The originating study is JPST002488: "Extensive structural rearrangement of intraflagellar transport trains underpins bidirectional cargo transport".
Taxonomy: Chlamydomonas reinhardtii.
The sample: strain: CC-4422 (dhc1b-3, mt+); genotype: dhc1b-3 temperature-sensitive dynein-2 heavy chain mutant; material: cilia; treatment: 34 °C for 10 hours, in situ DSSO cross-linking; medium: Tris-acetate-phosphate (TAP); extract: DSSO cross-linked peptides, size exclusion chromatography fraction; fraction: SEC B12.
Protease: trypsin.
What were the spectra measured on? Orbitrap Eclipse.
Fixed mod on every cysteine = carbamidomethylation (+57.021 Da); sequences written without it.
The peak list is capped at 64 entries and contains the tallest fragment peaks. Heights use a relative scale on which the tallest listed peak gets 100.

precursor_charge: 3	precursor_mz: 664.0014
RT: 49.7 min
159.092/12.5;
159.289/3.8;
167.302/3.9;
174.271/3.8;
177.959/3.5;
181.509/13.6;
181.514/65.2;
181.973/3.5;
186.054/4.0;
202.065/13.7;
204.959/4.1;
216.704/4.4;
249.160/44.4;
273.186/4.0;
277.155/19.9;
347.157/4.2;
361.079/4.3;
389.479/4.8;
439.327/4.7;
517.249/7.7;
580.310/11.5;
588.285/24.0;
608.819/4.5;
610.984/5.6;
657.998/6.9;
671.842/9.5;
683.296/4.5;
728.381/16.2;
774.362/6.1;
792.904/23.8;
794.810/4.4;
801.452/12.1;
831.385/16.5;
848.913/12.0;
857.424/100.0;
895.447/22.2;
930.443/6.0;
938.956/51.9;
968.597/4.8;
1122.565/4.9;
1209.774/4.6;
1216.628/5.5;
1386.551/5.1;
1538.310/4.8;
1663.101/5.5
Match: IYEEIRGGLQGWANNNR
Reliability: very high
Modifications: none | Formula: C86H132N28O27 | Monoisotopic mass: 1988.9817 Da | Mass error: +0.4 ppm | Explained intensity: 63% | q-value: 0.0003 | Protein match: Uncharacterized protein (CHLRE_12g508850v5, A8IKD4) | Residues whose order the peaks leave open: R6-Q10, N14-R17
Identified fragments: 159.092 W immonium, 249.160 a2, 277.155 b2, 517.249 y4, 580.310 b10²⁺, 588.285 y5, 608.819 b11²⁺, 657.998 prec-H2O³⁺, 671.842 y12²⁺, 728.381 y13²⁺, 774.362 y6, 792.904 y14²⁺, 831.385 y7, 848.913 y15-NH3²⁺, 857.424 y15²⁺, 930.443 y16-NH3²⁺, 938.956 y16²⁺, 1216.628 b11